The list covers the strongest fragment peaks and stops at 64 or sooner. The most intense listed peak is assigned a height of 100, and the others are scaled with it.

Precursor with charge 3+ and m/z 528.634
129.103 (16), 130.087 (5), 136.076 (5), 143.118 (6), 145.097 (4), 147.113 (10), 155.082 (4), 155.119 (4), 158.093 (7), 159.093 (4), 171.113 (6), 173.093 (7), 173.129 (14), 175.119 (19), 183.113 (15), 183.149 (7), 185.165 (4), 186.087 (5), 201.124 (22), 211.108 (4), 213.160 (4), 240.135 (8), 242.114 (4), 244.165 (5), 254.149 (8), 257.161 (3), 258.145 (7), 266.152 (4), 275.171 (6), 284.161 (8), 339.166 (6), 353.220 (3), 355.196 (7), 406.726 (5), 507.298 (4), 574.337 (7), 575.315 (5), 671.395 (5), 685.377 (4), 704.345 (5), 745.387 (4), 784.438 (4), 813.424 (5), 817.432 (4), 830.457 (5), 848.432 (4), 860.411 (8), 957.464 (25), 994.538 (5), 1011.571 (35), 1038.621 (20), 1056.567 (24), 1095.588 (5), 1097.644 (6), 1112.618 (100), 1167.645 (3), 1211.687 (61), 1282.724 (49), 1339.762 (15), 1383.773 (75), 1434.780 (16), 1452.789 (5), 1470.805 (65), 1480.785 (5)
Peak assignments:
175.12: y1
1112.62: y11
1211.69: y12
1282.72: y13
1383.77: y14
1470.81: y15
201.12: b2
1167.65: b13
158.09: y1-NH3
1095.59: y11-NH3
1452.79: y15-H2O
183.11: b2-H2O
284.16: b3-H2O
355.20: b4-H2O
994.54: b11-NH3
173.13: a2
143.12: internal AV-CO
145.10: internal TA-CO
155.08: internal TA-H2O
171.11: internal AV
173.09: internal TA
186.09: internal GAG
240.14: internal VTG-H2O
254.15: internal PVG
258.15: internal VTG
Hits: {"LSTAVTGAGRPVGLER": "secure, 99%"}
Modifications: none | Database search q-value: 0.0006 | Taxon: Sordaria macrospora | Precursor neutral mass: 1582.880 Da | Stretches of unproven order: T6-G13, L14-E15

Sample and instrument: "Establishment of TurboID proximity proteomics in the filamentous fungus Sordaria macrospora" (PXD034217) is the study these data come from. Sample species: Sordaria macrospora. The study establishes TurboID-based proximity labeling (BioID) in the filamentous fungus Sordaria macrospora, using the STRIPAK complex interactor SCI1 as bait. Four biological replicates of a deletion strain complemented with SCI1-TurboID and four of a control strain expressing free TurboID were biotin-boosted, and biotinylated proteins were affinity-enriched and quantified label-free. Mycelium ground in liquid nitrogen, lysed, SDS-denatured; biotinylated proteins enriched on Strep-Tactin Sepharose, short SDS-PAGE, in-gel trypsin digest, C18 StageTips; nanoLC C18 50 cm, Q Exactive HF, HCD, label-free quantification (MaxQuant). Experimental condition: material: mycelium; medium: Sordaria Westergaard's medium with 50 nM biotin and 40 mg/L arginine; time: 4 days growth; treatment: biotin boost 10 µM, 30 min; extract: biotin affinity purification (Strep-Tactin). The protease used was trypsin. Recorded on Q Exactive HF. Processing: isotope clusters collapsed and converted to charge 1; other peaks left as measured.